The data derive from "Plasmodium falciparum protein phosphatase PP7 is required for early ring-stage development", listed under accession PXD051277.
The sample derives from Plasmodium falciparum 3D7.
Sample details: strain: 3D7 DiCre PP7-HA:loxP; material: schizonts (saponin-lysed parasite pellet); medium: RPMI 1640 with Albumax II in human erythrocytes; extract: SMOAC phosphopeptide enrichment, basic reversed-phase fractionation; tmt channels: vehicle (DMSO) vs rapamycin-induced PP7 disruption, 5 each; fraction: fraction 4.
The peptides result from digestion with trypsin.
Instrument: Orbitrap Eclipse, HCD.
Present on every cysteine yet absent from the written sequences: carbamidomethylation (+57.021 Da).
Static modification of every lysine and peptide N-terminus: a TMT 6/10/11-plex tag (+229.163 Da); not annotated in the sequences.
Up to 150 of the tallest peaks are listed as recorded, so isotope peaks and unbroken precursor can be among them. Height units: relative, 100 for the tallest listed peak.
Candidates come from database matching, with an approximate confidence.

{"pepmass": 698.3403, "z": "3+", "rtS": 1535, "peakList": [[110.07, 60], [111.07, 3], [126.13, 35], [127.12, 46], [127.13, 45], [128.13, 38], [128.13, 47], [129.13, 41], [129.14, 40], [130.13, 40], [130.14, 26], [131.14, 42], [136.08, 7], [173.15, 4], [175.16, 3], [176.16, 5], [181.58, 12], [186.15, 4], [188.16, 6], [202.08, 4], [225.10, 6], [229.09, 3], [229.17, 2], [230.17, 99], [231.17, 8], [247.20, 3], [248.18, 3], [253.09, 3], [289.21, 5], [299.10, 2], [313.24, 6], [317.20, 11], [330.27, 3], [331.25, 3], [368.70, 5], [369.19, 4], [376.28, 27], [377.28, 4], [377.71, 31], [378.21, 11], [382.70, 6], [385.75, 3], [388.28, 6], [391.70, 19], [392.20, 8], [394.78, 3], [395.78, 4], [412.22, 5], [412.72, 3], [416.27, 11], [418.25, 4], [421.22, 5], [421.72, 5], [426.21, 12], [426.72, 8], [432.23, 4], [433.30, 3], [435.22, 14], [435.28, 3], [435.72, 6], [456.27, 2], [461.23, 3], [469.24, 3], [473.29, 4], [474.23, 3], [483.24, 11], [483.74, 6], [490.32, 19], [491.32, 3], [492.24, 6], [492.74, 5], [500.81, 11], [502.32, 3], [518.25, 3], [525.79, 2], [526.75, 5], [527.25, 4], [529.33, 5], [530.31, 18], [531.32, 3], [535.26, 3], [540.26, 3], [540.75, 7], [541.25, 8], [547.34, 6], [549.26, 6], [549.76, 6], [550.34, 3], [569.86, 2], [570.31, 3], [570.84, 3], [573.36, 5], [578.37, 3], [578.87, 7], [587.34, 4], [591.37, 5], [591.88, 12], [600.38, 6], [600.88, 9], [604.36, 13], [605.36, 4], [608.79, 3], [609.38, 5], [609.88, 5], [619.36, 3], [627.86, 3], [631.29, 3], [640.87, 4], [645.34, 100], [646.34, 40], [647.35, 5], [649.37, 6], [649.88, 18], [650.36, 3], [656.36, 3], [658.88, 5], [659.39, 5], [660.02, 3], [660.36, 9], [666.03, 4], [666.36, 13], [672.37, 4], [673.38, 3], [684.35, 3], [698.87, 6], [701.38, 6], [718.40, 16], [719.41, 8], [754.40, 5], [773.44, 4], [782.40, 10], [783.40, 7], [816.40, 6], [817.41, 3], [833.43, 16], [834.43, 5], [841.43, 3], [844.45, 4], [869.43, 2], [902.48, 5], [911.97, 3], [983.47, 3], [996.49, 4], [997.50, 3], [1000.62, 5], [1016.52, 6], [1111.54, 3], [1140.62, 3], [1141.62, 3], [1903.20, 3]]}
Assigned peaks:
ion	m/z
y1 +K	376.28
y2 +N	490.32
y3 +N	604.36
y4 +N	718.40
y5 +D	833.43
y6 +Y	996.49
b1 +S	317.20
b2 +V	416.27
b3 +N	530.31
b4 +D	645.34
b5 +H	782.40
b5 2+	391.70
b6 +S	869.43
b6 2+	435.22
b7 +N	983.47
b7 2+	492.24
b8 2+ +N	549.26
y2-NH3	473.29
y3-NH3	587.34
y4-NH3	701.38
y5-NH3	816.40
b5-H2O 2+	382.70
b6-H2O 2+	426.21
b7-H2O 2+	483.24
b8-H2O 2+	540.26
b8-NH3 2+	540.75
a1	289.21
a2	388.28
a3	502.32
a5	754.40
a6	841.43
internal SN	202.08
internal HS	225.10
internal NN	229.09
internal DH	253.09
imm(H)	110.07
imm(Y)	136.08
tag ion	230.17
tag reporter	126.13
tag reporter	127.12
tag reporter	127.13
tag reporter	128.13
tag reporter	128.13
tag reporter	129.13
tag reporter	129.14
tag reporter	130.13
tag reporter	130.14
tag reporter	131.14
imm(H) 13C	111.07
tag ion 13C	231.17
y1 13C	377.28
b5 2+ 13C	392.20
b6-H2O 2+ 13C	426.72
b6 2+ 13C	435.72
b7-H2O 2+ 13C	483.74
y2 13C	491.32
b7 2+ 13C	492.74
b3 13C	531.32
b8-NH3 2+ 13C	541.25
b8 2+ 13C	549.76
y3 13C	605.36
b4 13C	646.34
b4 13C2	647.35
y4 13C	719.41
b5 13C	783.40
y5-NH3 13C	817.41
y5 13C	834.43
y6 13C	997.50
Peptide call: SVNDHSNNYDNNNK
ID confidence: 0.99
Theoretical neutral mass: 2091.9976 Da; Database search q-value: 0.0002; From protein: HECT-type E3 ubiquitin transferase (PF3D7_0704600, C0H4K6); Neutral mass: 2091.999 Da